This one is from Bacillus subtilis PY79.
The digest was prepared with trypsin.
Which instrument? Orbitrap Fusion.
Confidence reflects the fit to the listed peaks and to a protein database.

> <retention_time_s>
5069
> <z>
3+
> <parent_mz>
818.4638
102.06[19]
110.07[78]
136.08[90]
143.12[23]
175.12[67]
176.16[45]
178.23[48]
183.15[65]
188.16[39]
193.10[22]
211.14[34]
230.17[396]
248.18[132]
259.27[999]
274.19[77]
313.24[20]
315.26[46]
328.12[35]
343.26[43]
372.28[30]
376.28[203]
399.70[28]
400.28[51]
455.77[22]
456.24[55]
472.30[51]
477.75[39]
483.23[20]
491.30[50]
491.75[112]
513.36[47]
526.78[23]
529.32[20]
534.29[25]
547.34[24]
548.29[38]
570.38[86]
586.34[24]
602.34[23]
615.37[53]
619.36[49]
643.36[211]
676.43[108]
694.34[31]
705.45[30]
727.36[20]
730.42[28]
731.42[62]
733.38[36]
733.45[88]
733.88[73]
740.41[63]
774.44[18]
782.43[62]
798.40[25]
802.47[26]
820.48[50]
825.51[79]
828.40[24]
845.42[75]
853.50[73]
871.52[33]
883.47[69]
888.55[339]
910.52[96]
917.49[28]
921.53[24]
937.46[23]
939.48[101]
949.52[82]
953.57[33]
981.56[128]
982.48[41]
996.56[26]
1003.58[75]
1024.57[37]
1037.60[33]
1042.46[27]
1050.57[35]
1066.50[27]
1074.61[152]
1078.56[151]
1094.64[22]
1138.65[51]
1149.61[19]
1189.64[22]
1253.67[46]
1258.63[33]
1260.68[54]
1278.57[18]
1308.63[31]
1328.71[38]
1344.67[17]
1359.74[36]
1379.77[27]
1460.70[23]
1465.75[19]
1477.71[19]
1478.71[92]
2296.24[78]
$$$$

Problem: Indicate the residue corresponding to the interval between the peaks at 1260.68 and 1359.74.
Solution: Spacing 99.06 -> valine (V), residue mass 99.07.

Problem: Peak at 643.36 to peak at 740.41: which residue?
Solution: The residue matching the gap of 97.05 is proline (P), residue mass 97.05.

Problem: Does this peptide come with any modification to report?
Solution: Yes, it carries a TMT 6/10/11-plex tag on the N-terminus, deamidation on N15 and a TMT 6/10/11-plex tag on K17.

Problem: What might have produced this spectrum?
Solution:
#1 (+229.16)-IEGGGPIGAIVADAN(+0.98)AK(+229.16)GEVR (very strong)

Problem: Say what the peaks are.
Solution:
mz,ion
102.06,E immonium
175.12,y1
230.17,whole tag
274.19,y2
315.26,a1
343.26,b1
472.30,b2
529.32,b3
586.34,b4
615.37,a5
643.36,b5
740.41,b6
825.51,a7
853.50,b7
871.52,y6-NH3
888.55,y6
910.52,b8
953.57,a9
981.56,b9
1003.58,y7
1074.61,y8
1094.64,b10
1189.64,y9
1260.68,y10
1359.74,y11
1379.77,b13